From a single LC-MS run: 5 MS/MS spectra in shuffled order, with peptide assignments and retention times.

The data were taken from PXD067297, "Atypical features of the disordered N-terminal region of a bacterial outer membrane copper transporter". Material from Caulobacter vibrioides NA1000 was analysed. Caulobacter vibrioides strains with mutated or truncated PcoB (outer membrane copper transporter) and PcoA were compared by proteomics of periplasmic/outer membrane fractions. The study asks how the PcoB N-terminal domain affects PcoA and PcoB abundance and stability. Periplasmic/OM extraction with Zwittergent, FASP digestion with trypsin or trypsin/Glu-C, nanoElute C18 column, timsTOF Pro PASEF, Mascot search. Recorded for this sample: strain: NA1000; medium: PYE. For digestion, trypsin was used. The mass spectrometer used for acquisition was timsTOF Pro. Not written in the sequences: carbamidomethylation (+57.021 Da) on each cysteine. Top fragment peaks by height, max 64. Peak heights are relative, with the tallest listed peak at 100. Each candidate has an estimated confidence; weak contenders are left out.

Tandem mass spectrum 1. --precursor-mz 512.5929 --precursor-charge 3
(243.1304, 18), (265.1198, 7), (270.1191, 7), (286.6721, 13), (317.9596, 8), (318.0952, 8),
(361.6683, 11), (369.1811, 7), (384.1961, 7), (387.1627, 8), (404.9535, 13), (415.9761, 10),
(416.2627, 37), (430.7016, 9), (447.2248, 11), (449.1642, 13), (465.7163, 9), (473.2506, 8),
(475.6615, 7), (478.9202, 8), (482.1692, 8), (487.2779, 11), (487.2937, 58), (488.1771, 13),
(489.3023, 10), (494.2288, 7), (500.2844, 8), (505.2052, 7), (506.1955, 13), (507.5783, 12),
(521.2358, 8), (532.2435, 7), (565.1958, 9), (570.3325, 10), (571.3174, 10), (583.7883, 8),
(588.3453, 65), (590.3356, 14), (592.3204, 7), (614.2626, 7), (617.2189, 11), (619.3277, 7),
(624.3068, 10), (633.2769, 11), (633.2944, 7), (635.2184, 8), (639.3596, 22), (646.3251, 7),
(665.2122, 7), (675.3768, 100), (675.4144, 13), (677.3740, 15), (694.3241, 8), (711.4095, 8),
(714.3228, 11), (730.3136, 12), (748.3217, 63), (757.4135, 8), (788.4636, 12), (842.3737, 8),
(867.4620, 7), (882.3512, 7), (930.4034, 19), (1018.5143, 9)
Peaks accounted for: {"y3": 416.2627, "y4": 487.2937, "y5": 588.3453, "y6": 675.3768, "y7": 788.4636, "y9": 1018.5143, "b2": 243.1304, "b4": 447.2248, "b6": 633.2944, "b7": 748.3217, "y5-H2O": 570.3325, "y5-NH3": 571.3174, "b7-H2O": 730.3136, "internal FADD": 449.1642}
Likeliest peptide: LEGFADDLSTAIQR - 99%
Eluted at 40.7 min

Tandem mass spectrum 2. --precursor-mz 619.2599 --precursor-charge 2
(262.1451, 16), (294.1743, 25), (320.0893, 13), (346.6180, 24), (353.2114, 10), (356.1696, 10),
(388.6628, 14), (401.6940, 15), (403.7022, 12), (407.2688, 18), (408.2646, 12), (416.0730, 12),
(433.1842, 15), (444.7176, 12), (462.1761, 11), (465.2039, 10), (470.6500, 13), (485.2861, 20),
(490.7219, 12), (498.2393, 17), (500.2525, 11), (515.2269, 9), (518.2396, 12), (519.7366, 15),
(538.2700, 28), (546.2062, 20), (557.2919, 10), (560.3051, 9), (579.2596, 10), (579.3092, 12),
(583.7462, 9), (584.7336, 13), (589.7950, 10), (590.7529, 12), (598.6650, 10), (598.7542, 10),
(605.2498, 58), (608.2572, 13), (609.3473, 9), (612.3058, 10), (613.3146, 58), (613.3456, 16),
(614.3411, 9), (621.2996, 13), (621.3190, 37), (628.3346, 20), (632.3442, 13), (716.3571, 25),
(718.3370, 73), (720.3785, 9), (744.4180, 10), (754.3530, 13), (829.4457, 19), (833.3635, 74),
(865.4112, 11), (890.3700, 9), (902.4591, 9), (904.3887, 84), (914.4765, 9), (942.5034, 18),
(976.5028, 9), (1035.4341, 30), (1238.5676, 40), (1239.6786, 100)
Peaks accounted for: {"y5": 605.2498, "y6": 718.3370, "y7": 833.3635, "y8": 904.3887, "y9": 1035.4341, "y10++": 583.7462}
Likeliest peptide: AMMADLGDEER - 99%
Eluted at 26.1 min

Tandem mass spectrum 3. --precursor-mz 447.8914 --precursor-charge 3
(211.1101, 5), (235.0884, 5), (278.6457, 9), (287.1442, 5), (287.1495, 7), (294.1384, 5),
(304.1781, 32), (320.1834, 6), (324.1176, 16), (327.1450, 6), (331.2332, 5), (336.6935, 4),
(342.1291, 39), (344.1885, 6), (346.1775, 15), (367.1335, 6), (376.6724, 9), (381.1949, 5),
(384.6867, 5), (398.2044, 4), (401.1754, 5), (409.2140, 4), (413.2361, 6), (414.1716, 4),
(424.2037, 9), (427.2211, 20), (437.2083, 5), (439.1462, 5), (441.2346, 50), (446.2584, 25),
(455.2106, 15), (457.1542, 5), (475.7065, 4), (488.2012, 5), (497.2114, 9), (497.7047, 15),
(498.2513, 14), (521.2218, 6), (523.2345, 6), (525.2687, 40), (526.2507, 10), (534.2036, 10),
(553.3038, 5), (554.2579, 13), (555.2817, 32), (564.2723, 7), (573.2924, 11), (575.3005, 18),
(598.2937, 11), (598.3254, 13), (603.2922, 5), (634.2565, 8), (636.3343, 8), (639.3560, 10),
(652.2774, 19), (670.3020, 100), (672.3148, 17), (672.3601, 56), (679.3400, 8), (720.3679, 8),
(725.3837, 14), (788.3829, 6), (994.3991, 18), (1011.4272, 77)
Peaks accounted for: {"y3": 331.2332, "y4": 446.2584, "y5": 575.3005, "y6": 672.3601, "b2": 304.1781, "b3": 441.2346, "b4": 555.2817, "b5": 670.3020, "b8": 1011.4272, "b2-NH3": 287.1495, "b3-NH3": 424.2037, "b5-NH3++": 327.1450, "b8-NH3": 994.3991, "b8-H2O++": 497.2114, "b8-NH3++": 497.7047, "a3": 413.2361, "internal DPE-H2O": 324.1176, "internal DPE": 342.1291, "internal HND": 367.1335, "internal PEDL": 455.2106, "internal DPED": 457.1542, "internal RHND": 523.2345, "internal PEDLA": 526.2507}
Likeliest peptide: FRHNDPEDLAK - 99%
Eluted at 14.0 min

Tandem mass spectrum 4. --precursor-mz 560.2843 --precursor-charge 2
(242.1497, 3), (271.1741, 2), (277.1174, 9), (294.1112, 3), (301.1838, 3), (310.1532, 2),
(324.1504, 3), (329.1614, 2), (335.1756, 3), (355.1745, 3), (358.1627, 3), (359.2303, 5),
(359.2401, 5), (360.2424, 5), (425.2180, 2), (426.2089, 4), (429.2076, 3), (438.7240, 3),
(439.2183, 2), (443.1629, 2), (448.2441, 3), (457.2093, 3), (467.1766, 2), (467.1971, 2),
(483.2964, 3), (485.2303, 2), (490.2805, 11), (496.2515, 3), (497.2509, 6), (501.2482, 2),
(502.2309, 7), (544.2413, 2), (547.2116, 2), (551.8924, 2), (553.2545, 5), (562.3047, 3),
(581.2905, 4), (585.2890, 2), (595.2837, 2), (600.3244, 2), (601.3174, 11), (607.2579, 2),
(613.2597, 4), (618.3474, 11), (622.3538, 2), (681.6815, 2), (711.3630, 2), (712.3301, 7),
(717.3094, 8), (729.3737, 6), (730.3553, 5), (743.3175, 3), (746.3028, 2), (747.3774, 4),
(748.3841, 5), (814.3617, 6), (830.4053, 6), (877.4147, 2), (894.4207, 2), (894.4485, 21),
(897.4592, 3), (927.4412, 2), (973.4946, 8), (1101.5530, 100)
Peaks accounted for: {"y3": 359.2401, "y4": 490.2805, "y5": 618.3474, "y6": 747.3774, "y7": 894.4485, "y8++": 496.2515, "b4": 502.2309, "y2-NH3": 271.1741, "y5-NH3": 601.3174, "y6-H2O": 729.3737, "y6-NH3": 730.3553, "y7-NH3": 877.4147, "y7-H2O++": 438.7240, "y7-NH3++": 439.2183, "y8-H2O": 973.4946, "b3-H2O": 355.1745, "b5-NH3": 613.2597, "b6-H2O": 743.3175, "b7-H2O": 814.3617, "b8-H2O": 927.4412}
Likeliest peptide: QPFEQMALR - 99%
Eluted at 31.4 min

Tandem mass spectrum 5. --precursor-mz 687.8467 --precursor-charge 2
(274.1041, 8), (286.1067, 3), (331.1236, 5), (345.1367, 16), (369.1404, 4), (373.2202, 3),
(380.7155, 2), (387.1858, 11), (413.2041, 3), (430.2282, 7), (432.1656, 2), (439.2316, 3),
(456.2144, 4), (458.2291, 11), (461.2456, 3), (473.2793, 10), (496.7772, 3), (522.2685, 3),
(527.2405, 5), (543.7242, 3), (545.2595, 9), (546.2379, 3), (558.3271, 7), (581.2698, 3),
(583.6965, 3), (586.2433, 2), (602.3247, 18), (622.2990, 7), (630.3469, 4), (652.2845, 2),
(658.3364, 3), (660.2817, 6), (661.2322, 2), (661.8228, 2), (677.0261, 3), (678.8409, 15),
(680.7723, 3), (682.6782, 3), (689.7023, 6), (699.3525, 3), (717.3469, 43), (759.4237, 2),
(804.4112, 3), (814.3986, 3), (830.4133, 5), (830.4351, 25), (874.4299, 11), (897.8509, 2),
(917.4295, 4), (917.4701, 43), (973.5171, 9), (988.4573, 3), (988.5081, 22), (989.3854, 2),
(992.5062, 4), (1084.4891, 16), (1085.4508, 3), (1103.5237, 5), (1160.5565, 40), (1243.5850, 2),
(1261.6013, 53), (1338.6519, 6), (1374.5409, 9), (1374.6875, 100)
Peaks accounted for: {"y4": 473.2793, "y5": 602.3247, "y6": 717.3469, "y7": 830.4351, "y8": 917.4701, "y9": 988.5081, "y10": 1103.5237, "y11": 1160.5565, "y12": 1261.6013, "b4": 387.1858, "b5": 458.2291, "b6": 545.2595, "b7": 658.3364, "y6-H2O": 699.3525, "y12-H2O": 1243.5850, "y12-H2O++": 622.2990, "b6-H2O": 527.2405, "a5": 430.2282, "a7": 630.3469, "prec-H2O++": 678.8409, "prec": 1374.6875, "internal TGD": 274.1041, "internal GDAS": 331.1236}
Likeliest peptide: ITGDASLDEGQLR - 99%
Eluted at 24.7 min